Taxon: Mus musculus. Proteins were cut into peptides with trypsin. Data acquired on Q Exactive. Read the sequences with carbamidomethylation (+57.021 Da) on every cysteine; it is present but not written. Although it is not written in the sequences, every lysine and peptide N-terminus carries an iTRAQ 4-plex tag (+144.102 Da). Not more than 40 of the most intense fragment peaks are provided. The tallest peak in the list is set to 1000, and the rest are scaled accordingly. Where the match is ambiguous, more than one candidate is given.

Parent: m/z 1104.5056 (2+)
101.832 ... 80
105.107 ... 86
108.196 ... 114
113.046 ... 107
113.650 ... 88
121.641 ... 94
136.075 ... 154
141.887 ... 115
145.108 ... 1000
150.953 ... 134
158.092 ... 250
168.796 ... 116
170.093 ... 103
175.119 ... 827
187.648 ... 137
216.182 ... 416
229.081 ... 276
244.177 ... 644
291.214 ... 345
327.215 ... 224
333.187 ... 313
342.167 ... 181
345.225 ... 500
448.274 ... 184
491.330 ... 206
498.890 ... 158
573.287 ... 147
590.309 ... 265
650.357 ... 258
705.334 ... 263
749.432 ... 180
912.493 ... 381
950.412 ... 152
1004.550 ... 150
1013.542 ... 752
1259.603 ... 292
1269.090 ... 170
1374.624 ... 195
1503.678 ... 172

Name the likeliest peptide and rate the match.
{"VTMNDEDMDTYVFAVGTR": 0.99}

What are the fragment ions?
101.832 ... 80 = unknown
105.107 ... 86 = unknown
108.196 ... 114 = unknown
113.046 ... 107 = unknown
113.650 ... 88 = unknown
121.641 ... 94 = unknown
136.075 ... 154 = imm(Y)
141.887 ... 115 = unknown
145.108 ... 1000 = tag ion
150.953 ... 134 = unknown
158.092 ... 250 = y1-NH3
168.796 ... 116 = unknown
170.093 ... 103 = unknown
175.119 ... 827 = y1
187.648 ... 137 = unknown
216.182 ... 416 = a1
229.081 ... 276 = unknown
244.177 ... 644 = b1
291.214 ... 345 = unknown
327.215 ... 224 = b2-H2O
333.187 ... 313 = y3
342.167 ... 181 = unknown
345.225 ... 500 = b2
448.274 ... 184 = a3
491.330 ... 206 = unknown
498.890 ... 158 = unknown
573.287 ... 147 = b4-NH3
590.309 ... 265 = b4
650.357 ... 258 = y6
705.334 ... 263 = b5
749.432 ... 180 = y7
912.493 ... 381 = y8
950.412 ... 152 = unknown
1004.550 ... 150 = unknown
1013.542 ... 752 = y9
1259.603 ... 292 = y11
1269.090 ... 170 = unknown
1374.624 ... 195 = y12
1503.678 ... 172 = y13

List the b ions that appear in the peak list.
b1, b2, b4 and b5.

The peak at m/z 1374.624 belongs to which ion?
m/z 1374.624, ion y12, the last 12 residues (DMDTYVFAVGTR), charge 1+.